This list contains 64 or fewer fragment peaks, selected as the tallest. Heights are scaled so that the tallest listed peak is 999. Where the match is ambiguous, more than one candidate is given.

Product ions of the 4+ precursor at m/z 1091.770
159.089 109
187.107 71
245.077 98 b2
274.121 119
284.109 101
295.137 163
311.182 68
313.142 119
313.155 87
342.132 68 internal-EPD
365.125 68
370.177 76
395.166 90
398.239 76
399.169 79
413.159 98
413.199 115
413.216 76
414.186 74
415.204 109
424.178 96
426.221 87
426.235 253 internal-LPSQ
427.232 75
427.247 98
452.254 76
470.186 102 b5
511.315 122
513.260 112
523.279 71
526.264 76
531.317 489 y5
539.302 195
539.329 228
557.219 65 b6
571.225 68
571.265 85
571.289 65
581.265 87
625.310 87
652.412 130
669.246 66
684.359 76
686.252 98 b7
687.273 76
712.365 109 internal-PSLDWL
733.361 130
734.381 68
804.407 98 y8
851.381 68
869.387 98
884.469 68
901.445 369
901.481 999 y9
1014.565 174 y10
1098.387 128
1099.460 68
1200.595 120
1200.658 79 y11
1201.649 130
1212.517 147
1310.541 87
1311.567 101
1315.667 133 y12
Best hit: DEGPASEPDEALVDEC[Carbamidomethyl]C[Carbamidomethyl]LLPSQLLIPSLDWLPASDGLVSR - fairly high, 90%
Molecular formula: C189H299N47O67S2
Bonds covered: 10 of 39
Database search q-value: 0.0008

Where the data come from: The material is from Homo sapiens. Sample details: strain: induced pluripotent stem cell line 606A1, passage 46; material: cell lysate. The peptides come from proteins digested with trypsin. Instrument | TripleTOF 5600.